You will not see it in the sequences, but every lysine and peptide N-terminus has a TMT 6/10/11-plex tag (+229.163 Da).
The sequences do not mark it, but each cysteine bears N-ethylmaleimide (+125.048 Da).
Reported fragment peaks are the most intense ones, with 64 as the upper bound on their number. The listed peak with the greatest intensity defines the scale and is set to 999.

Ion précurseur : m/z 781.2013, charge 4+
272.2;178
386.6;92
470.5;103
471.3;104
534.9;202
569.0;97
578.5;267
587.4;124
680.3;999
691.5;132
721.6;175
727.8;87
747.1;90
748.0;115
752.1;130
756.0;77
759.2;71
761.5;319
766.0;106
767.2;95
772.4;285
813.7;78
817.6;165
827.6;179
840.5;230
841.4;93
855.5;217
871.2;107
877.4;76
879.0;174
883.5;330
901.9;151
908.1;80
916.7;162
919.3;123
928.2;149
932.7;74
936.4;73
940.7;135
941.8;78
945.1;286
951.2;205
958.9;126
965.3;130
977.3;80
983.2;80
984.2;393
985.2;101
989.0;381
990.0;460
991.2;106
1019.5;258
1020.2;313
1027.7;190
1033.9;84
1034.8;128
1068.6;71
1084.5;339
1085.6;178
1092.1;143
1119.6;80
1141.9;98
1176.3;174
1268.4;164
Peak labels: 272.2 y2 +PR, 840.5 y8, 1084.5 y10 +PF, 721.6 y11^2 +K, 871.2 y13^2 +LW, 984.2 y15^2 +PE, 1027.7 y16^2 +S, 1092.1 y17^2 +E, 1176.3 y19^2 +PA, 813.7 y20^3 +S, 1268.4 y21^2 +P, 587.4 b1 +K, 386.6 b3^2 +PS, 470.5 b5^2 +PA, 1068.6 b6 +E, 534.9 b6^2, 578.5 b7^2 +S, 691.5 b9^2 +PE, 748.0 b10^2 +L, 680.3 b12^3 +WK, 1141.9 b14^2 +PF, 761.5 b14^3, 855.5 b17^3 +PAI, 908.1 b19^3 +AS, 951.2 b20^3 +E, 471.3 y4-NH3, 841.4 y8 M+1, 1085.6 y10 M+1
Candidate sequences:
#1 KPSPAESPELWKPFPAIASEPR	99%
Theoretical neutral mass: 3120.7580 Da; Matched intensity: 50%; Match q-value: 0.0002; From protein: Chromosome alignment-maintaining phosphoprotein 1 (Champ1, Q8K327); Position in protein: 270-291

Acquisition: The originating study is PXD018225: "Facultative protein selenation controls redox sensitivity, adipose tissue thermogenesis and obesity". Sample source (organism): Mus musculus. For digestion, trypsin was used. Instrument: LTQ Orbitrap Velos; fragmentation: CID. Fragment tolerance: 0.5 m/z.